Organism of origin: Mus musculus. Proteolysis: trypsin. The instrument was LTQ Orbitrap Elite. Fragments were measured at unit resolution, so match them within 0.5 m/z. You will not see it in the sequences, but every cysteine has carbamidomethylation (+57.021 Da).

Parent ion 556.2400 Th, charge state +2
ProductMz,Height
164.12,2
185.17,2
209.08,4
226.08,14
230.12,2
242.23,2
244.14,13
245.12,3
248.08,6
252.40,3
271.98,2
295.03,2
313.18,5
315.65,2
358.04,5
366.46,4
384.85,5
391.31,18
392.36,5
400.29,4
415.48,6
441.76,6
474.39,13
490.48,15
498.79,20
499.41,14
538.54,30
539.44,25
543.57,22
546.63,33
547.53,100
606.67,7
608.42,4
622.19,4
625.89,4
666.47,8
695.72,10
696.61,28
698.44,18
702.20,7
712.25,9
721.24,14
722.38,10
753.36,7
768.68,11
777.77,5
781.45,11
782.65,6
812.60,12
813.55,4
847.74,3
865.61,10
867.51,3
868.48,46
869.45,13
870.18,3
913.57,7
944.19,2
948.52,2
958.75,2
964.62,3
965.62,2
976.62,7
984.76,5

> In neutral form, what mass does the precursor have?
1110.465 Da = 2 × (m/z − 1.00728).

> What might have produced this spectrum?
1. DKSDCDFPK [99%]

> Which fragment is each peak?
226.08 b2-H2O or y2-H2O, 244.14 b2 or y2, 313.18 b3-H2O, 391.31 y3, 392.36 y3 M+1, 498.79 y8(2+), 547.53 precursor-H2O(2+), 666.47 y5, 721.24 b6, 781.45 y6, 782.65 y6 M+1, 868.48 y7, 869.45 y7 M+1, 948.52 b8-NH3

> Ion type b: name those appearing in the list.
b6.

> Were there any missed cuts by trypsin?
1 (after K2).

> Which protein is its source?
Ankyrin repeat domain-containing protein 11 (Ankrd11, E9Q4F7), residues 980 to 988.